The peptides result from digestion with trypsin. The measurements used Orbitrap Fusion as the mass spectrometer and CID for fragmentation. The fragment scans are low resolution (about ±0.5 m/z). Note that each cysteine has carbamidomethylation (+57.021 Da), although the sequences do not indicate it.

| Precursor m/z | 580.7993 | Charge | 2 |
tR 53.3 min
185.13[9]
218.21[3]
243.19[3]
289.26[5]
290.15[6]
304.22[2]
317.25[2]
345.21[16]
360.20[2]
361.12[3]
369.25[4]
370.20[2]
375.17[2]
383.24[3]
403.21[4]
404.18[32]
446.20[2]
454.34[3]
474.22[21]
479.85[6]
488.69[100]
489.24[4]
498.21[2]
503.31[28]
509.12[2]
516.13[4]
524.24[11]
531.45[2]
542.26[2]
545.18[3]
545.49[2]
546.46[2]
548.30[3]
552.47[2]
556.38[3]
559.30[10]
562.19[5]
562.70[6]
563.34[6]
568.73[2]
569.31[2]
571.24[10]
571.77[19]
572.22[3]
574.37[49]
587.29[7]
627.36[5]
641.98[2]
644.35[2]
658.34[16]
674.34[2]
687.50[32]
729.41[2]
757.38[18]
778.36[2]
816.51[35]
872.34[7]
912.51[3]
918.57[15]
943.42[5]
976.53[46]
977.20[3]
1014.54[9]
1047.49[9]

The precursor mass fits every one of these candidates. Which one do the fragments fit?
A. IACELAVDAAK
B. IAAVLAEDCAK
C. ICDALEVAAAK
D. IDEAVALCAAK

A (IACELAVDAAK).

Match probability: 0.99
Assigned peaks: 488.69 [y9^2], 574.37 [y6], 976.53 [y9], 816.51 [y8], 404.18 [y4], 687.50 [y7], 503.31 [y5], 474.22 [b4], 571.77 [prec-H2O^2], 757.38 [b7], 345.21 [b3], 658.34 [b6], 524.24 [y10^2], 559.30 [a5], 1014.54 [b10], 1047.49 [y10], 185.13 [b2], 587.29 [b5], 872.34 [b8], 289.26 [y3], 943.42 [b9], 556.38 [y6-H2O], 218.21 [y2], 729.41 [a7], 446.20 [a4], 317.25 [a3], 569.31 [b5-H2O]